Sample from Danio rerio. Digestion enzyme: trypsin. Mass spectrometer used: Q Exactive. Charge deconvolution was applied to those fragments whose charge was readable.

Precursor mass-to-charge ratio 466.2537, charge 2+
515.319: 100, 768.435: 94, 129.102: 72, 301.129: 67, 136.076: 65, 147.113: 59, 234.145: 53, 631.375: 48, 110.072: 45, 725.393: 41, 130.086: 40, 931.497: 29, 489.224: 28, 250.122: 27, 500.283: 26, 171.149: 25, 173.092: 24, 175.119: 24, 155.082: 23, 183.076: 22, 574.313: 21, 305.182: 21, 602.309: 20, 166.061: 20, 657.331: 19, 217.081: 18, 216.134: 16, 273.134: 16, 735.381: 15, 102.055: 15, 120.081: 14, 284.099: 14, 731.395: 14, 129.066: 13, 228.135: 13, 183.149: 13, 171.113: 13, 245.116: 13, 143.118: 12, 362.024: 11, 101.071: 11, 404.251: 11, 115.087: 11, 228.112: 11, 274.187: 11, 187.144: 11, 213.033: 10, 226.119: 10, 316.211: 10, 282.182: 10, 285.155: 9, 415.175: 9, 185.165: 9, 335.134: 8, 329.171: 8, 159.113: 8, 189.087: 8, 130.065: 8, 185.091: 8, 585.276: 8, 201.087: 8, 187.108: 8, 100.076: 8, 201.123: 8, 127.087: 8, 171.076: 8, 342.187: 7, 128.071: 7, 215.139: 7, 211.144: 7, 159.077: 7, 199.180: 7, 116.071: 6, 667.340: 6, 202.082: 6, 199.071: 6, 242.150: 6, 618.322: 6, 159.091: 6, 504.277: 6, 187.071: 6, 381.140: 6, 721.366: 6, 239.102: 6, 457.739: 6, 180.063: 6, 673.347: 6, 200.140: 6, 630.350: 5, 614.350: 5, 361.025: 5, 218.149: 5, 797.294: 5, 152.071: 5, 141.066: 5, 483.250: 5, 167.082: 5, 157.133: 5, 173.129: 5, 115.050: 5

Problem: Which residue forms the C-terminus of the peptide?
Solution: The residue is lysine (K).

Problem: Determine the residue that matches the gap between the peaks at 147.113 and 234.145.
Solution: Spacing 87.032 -> serine (S), residue mass 87.032.

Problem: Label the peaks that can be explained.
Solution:
| m/z | ion |
|---|---|
| 147.11 | y1 |
| 234.15 | y2 |
| 404.25 | y4 |
| 631.38 | y6 |
| 768.44 | y7 |
| 301.13 | b2 |
| 415.18 | b3 |
| 585.28 | b5 |
| 129.10 | y1-H2O |
| 130.09 | y1-NH3 |
| 216.13 | y2-H2O |
| 614.35 | y6-NH3 |
| 273.13 | a2 |
| 457.74 | precursor-NH3^2 |
| 931.50 | precursor |
| 285.16 | int NIG |
| 110.07 | immonium H |
| 136.08 | immonium Y |

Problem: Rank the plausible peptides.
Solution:
1) YHNIGLSK, secure, 99%

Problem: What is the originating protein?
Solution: Heterogeneous nuclear ribonucleoprotein D0 (hnrnpd, A4QP67), residues 201 to 208.

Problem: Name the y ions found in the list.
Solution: y1, y2, y4, y6 and y7.